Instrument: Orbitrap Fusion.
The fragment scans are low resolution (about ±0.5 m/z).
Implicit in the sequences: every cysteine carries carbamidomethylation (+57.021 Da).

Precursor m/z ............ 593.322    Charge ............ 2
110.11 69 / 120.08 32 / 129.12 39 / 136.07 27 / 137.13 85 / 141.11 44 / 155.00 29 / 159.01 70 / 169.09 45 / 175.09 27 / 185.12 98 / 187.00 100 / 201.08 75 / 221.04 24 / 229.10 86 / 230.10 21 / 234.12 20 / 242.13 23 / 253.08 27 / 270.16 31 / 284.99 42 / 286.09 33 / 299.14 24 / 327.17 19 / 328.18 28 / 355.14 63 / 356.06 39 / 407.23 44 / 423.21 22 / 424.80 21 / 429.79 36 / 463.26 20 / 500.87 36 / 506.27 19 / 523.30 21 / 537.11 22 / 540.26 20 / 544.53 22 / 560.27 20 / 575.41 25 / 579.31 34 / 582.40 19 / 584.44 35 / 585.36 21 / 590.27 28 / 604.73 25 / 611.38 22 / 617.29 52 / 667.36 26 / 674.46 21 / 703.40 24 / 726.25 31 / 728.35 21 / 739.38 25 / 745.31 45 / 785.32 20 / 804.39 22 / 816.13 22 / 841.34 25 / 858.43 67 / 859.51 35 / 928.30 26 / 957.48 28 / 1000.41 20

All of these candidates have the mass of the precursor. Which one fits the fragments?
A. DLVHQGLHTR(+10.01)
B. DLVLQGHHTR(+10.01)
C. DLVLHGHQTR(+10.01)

Selected: B, DLVLQGHHTR(+10.01). b and y ions with a match: 9 for A, 12 for B and 9 for C.

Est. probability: 0.99
What each peak is:
185.12  y1
560.27  y4
617.29  y5
745.31  y6
858.43  y7
429.79  y7^2
957.48  y8
229.10  b2
328.18  b3
728.35  y6-NH3
201.08  a2
423.21  y3 or b4-H2O
584.44  p-H2O^2
110.11  imm H
859.51  y7 13C